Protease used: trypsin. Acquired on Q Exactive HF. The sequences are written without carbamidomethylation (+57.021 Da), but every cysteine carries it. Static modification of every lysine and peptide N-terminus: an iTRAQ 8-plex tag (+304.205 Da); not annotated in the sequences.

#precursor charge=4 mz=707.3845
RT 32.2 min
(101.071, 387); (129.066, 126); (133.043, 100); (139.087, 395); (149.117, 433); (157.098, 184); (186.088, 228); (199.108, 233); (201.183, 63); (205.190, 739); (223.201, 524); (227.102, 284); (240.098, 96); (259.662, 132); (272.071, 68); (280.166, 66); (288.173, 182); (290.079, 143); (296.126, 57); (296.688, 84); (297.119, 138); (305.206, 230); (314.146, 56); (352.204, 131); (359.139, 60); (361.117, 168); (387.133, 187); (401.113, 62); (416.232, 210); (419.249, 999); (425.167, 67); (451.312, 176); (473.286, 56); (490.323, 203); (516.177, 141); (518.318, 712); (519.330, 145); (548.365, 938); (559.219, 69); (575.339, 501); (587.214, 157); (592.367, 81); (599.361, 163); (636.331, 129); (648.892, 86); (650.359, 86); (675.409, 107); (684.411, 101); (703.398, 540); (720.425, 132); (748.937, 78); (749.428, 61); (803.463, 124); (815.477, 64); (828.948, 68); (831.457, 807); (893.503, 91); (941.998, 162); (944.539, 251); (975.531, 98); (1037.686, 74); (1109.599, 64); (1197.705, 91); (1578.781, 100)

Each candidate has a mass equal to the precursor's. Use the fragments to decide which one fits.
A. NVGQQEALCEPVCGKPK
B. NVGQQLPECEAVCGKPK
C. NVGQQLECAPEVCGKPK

Option B.

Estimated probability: 99%
Peak assignments:
451.31  y1+
548.37  y2+
1037.69  y4+
1197.71  y5+
599.36  y5++
648.89  y6++
684.41  y7++
748.94  y8++
828.95  y9++
942.00  y11++
419.25  b1+
518.32  b2+
575.34  b3+
703.40  b4+
831.46  b5+
944.54  b6+
490.32  a2+
803.46  a5+
186.09  int(GQ)
199.11  int(PE-CO)
227.10  int(PE)
290.08  int(EC)
314.15  int(GQQ)
387.13  int(PEC)
101.07  immonium Q
133.04  immonium C(cam)